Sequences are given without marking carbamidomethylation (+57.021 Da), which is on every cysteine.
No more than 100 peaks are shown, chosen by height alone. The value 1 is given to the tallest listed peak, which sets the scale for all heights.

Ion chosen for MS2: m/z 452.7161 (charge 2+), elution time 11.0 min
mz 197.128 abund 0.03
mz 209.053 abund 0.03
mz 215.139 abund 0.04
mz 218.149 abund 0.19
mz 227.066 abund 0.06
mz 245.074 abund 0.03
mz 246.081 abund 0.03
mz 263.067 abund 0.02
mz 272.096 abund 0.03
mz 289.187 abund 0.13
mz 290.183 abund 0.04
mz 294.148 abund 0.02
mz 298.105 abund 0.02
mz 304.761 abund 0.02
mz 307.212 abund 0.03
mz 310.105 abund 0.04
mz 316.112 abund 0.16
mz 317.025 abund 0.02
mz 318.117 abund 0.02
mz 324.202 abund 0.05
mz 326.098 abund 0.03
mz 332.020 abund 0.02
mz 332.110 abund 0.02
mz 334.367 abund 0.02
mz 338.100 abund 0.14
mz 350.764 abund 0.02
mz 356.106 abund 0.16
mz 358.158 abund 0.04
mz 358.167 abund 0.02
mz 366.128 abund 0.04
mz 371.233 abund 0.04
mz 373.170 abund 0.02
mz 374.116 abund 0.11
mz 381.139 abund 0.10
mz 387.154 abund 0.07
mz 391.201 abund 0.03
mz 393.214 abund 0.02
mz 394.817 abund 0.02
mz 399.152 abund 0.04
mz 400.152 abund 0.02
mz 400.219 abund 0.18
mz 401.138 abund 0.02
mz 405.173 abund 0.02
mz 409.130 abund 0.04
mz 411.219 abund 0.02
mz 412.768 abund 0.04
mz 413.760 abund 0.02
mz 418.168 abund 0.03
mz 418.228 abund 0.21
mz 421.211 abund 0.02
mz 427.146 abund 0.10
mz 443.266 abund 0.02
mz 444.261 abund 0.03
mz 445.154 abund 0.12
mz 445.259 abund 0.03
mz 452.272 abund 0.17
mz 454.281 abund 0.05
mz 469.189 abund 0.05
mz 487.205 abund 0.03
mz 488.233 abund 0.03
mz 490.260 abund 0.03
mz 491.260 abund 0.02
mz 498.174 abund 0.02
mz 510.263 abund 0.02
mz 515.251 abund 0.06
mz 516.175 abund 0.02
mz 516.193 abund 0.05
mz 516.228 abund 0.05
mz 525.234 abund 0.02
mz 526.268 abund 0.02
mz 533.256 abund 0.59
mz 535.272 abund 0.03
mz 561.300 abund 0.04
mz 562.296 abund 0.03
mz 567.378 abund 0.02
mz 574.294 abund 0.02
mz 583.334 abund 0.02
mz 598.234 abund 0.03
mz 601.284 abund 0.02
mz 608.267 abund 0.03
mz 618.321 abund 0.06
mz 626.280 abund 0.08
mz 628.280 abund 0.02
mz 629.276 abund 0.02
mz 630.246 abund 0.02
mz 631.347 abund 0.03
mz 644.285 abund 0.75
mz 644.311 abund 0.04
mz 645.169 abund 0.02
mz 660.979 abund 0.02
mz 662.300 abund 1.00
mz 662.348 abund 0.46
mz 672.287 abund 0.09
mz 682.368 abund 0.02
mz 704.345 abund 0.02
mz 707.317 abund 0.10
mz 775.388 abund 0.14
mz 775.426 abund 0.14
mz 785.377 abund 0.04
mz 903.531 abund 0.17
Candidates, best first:
- ELEDEAAK [very high, 99%]
Modified residues: none; Elemental formula: C37H61N9O17; Precursor mass error: -1.0 ppm; Share of listed intensity explained: 54%; Bond coverage: 6 of 7; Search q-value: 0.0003; Species: Caulobacter vibrioides; Order taken from the database: A7-K8
Peak annotations: 218.149 = y2 +AK; 289.187 = y3 +A; 418.228 = y4 +E; 533.256 = y5 +D; 662.300 = y6 +E; 775.388 = y7 +L; 487.205 = b4; 400.219 = y4-H2O; 515.251 = y5-H2O; 516.228 = y5-NH3; 644.285 = y6-H2O; 469.189 = b4-H2O; 598.234 = b5-H2O; 215.139 = a2; 298.105 = int DEA-H2O; 316.112 = int DEA; 356.106 = int EDE-H2O; 358.158 = int LED; 374.116 = int EDE; 387.154 = int DEAA; 445.154 = int EDEA
Likely also present: KITAVTDR, charge 2, m/z 452.27; its peaks: 490.260 = y4; 561.300 = y5; 662.348 = y6; 775.426 = y7

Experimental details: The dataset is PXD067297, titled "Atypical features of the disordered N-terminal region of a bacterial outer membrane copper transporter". Species of origin: Caulobacter vibrioides NA1000. The sample: strain: NA1000; medium: PYE. Digest: trypsin. Measured on timsTOF Pro.